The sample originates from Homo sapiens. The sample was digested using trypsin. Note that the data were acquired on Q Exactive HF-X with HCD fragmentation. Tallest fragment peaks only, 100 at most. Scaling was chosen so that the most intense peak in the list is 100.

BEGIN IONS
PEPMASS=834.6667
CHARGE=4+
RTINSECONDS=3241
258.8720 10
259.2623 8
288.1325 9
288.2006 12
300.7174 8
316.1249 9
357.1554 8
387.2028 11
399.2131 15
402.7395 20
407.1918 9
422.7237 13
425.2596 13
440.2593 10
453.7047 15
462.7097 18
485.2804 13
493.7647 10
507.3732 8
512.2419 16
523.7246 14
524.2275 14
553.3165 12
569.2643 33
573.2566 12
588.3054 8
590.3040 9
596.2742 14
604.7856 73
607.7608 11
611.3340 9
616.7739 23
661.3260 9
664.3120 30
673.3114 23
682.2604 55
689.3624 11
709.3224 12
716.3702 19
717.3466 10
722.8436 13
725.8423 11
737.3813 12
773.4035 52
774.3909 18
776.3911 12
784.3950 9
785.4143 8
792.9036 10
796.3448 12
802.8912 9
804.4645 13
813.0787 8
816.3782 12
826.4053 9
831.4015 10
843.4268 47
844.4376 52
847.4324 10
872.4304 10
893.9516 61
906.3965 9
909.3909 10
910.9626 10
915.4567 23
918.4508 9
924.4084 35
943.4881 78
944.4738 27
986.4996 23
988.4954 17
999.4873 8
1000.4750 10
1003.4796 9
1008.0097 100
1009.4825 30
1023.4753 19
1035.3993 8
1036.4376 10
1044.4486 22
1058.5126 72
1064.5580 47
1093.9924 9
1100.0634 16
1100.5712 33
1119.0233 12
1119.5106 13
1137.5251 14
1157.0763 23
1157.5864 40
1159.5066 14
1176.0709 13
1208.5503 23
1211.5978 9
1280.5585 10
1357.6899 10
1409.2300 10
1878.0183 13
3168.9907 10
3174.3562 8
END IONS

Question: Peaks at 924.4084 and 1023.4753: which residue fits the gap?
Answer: Delta = 99.0669; match: valine (V) (residue mass 99.0684).

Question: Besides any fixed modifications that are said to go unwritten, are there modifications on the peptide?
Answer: No.

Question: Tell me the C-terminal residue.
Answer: R, that is, arginine.

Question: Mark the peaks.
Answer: 288.2006 is y2; 387.2028 is y6(2+); 422.7237 is y7(2+); 425.2596 is y3; 453.7047 is b8-18(2+); 462.7097 is b8(2+); 493.7647 is y9(2+); 512.2419 is b9(2+); 553.3165 is y4; 569.2643 is b10(2+); 596.2742 is b11-17(2+); 604.7856 is b11(2+); 661.3260 is b12(2+); 709.3224 is b6; 716.3702 is y5; 717.3466 is b13-17(2+); 725.8423 is b13(2+); 737.3813 is y13(2+); 773.4035 is y6; 796.3448 is b7; 831.4015 is b23(3+); 843.4268 is y15(2+); 844.4376 is y7; 847.4324 is y23(3+); 893.9516 is y16(2+); 906.3965 is b8-18; 915.4567 is y8; 924.4084 is b8; 943.4881 is y17(2+); 986.4996 is y9; 999.4873 is y18-17(2+); 1008.0097 is y18(2+); 1023.4753 is b9; 1064.5580 is y19(2+); 1100.0634 is y20(2+); 1100.5712 is y20(2+) 13C; 1119.0233 is b20(2+); 1119.5106 is b10-18; 1137.5251 is b10; 1157.0763 is y21(2+); 1157.5864 is y21(2+) 13C; 1208.5503 is b11

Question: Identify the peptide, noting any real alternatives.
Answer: TVQHQDSQVNALEVTPDRSMIAAAGYQHIR
Estimated confidence: near certain

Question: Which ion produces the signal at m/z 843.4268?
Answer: The ion y15(2+) gives the peak at m/z 843.4268; it corresponds to the last 15 residues (PDRSMIAAAGYQHIR), charge 2+.

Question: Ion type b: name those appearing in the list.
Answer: b6, b7, b8, b9, b10, b11, b12, b13, b20 and b23.